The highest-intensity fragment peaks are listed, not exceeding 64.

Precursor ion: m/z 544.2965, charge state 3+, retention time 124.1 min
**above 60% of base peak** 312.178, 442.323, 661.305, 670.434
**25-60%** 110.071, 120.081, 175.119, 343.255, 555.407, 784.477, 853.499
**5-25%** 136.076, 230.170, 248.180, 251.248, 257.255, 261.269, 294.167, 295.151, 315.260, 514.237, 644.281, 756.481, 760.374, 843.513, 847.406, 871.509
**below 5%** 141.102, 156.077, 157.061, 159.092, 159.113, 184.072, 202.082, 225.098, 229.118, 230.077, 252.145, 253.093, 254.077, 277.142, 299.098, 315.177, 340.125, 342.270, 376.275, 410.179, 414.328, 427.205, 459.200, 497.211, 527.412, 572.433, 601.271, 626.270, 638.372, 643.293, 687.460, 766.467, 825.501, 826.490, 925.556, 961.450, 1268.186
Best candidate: [+229.1629]-IVLDNSVFSDHR - 0.99
Mods: a TMT 6/10/11-plex tag on the N-terminus | Intensity explained: 85% | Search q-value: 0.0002 | Organism: Mytilus galloprovincialis | Measured neutral mass: 1629.868 Da
Annotation:
175.119: y1 +R
312.178: y2 +H
427.205: y3 +D
514.237: y4 +S
661.305: y5 +F
760.374: y6 +V
847.406: y7 +S
961.450: y8 +N
343.255: b1 +[+229.1629]-I
442.323: b2 +V
555.407: b3 +L
670.434: b4 +D
784.477: b5 +N
871.509: b6 +S
294.167: y2-H2O
295.151: y2-NH3
410.179: y3-NH3
497.211: y4-NH3
643.293: y5-H2O
644.281: y5-NH3
766.467: b5-H2O
853.499: b6-H2O
315.260: a1
414.328: a2
527.412: a3
756.481: a5
843.513: a6
184.072: int NS-H2O
202.082: int NS
225.098: int DH-CO
229.118: int LD
230.077: int DN
253.093: int DH
340.125: int SDH
110.071: imm. H
120.081: imm. F
230.170: whole tag

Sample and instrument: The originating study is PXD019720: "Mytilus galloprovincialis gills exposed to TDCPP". The sample material stems from Mytilus galloprovincialis. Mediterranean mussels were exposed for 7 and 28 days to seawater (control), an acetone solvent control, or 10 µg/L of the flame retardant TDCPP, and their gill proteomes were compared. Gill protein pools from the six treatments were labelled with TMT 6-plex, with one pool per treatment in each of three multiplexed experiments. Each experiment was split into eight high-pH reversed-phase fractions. Conditions of this sample: run type: fraction series; material: gills; mixed conditions: control, solvent control (acetone) and TDCPP 10 µg/L at 7 and 28 days; extract: high pH reversed-phase peptide fraction; fraction: fraction 7. The protease used was trypsin. Measured on LTQ Orbitrap Elite.